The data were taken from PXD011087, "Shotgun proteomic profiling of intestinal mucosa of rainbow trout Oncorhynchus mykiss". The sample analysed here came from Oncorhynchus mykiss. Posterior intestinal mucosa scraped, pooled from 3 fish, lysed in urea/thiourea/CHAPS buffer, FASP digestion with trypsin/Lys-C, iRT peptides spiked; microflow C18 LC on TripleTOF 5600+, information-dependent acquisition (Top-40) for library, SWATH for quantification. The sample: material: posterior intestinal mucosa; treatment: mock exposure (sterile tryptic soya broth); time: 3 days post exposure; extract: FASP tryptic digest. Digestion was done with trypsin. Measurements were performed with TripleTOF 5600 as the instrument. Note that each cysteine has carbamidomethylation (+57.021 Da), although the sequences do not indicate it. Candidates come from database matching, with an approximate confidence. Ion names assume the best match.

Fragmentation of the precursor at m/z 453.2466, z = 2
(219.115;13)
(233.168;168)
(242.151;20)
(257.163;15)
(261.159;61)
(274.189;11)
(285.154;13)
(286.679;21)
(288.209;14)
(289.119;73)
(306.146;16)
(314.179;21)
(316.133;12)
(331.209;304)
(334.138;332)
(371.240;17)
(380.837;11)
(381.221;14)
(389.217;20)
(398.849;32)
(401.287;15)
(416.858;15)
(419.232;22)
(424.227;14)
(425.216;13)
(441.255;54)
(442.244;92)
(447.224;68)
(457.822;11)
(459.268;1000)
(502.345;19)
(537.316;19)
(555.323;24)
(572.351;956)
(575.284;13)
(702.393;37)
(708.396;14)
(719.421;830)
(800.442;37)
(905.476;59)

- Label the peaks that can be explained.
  {"y2+ +VR": 274.189, "y3+ +G": 331.209, "y4+ +Q": 459.268, "y5+ +I": 572.351, "y5++": 286.679, "y6+ +F": 719.421, "b3+ +DAF": 334.138, "b4+ +I": 447.224, "b5+ +Q": 575.284, "y2-NH3+": 257.163, "y3-NH3+": 314.179, "y4-H2O+": 441.255, "y4-NH3+": 442.244, "y5-NH3+": 555.323, "y6-NH3+": 702.393, "b3-H2O+": 316.133, "a3+": 306.146, "a4+": 419.232, "internal AF": 219.115, "internal IQ": 242.151, "internal FI": 261.159, "internal QGV": 285.154, "internal FIQ": 389.217}

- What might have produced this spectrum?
  DAFIQGVR
Match confidence: 99%
Not ruled out: none found